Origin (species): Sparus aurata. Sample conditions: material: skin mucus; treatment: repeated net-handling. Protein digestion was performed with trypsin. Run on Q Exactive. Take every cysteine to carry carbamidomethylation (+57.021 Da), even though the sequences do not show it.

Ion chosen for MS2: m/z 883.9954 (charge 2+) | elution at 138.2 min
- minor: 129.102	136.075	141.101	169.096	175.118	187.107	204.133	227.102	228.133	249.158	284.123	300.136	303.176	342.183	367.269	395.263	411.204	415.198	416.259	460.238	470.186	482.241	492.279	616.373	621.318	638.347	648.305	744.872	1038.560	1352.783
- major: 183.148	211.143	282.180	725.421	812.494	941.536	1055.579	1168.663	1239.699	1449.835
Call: VSMPIALNEPVSLLQR
Match probability: 99%
Chemical formula: C78H135N21O23S
Mass error: +0.1 ppm
Share of listed intensity explained: 84%
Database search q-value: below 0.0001
Protein's organism: Sparus aurata
Measured neutral mass: 1765.976 Da
Annotation: 175.118 is y1, 303.176 is y2, 416.259 is y3, 616.373 is y5, 812.494 is y7, 941.536 is y8, 1055.579 is y9, 1168.663 is y10, 1239.699 is y11, 1352.783 is y12, 1449.835 is y13, 725.421 is y13^2, 187.107 is b2, 415.198 is b4, 1038.560 is y9-17, 169.096 is b2-18, 300.136 is b3-18, 183.148 is int. PI-28, 211.143 is int. PI, 227.102 is int. EP, 228.133 is int. LN, 282.180 is int. PIA, 342.183 is int. MPI, 395.263 is int. PIAL, 638.347 is int. PIALNE